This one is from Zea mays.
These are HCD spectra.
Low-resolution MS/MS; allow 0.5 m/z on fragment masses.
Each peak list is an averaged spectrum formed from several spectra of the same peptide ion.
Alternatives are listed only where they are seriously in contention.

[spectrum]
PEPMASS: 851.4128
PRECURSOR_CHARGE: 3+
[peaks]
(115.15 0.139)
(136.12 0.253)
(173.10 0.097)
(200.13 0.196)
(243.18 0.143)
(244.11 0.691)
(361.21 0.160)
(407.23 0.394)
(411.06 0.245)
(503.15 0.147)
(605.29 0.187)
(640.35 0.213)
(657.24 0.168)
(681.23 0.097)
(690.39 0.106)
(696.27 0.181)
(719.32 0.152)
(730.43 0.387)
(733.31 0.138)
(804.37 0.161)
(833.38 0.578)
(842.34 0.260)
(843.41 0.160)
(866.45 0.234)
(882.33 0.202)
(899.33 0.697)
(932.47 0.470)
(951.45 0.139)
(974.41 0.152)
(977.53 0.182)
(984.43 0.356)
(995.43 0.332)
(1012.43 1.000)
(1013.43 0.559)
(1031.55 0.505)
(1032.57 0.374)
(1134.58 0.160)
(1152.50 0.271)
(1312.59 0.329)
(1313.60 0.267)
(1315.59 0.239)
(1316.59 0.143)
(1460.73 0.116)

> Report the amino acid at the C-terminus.
K (lysine).

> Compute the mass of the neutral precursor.
It comes to 2551.217 Da, via (m/z − 1.00728) × 3.

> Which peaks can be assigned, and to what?
y2 at 244.11 | y3 at 407.23 | y5 at 605.29 | y7 at 733.31 | y8 at 804.37 | y9 at 951.45 | y12 at 1152.50 | y13 at 1315.59 | b4 at 411.06 | b8 at 842.34 | b9 at 899.33 | b10 at 1012.43 | b20(2+) at 974.41 | y19-H2O(2+) at 977.53 | b9-NH3 at 882.33 | b10-NH3 at 995.43 | a10 at 984.43 | imm Y at 136.12 | b8 iso1 at 843.41 | b10 iso1 at 1013.43 | y13 iso1 at 1316.59

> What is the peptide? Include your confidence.
HDSAIGNFGIPQYGGSM(ox)AGAVVYPK
Est. probability: 99%

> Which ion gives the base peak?
That's b10 at m/z 1012.43, in other words the first 10 residues (HDSAIGNFGI), charge 1+.

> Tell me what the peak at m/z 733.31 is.
The signal at m/z 733.31 corresponds to y7, namely the last 7 residues (GAVVYPK), charge 1+.

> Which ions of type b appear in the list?
b4, b8, b9, b10 and b20.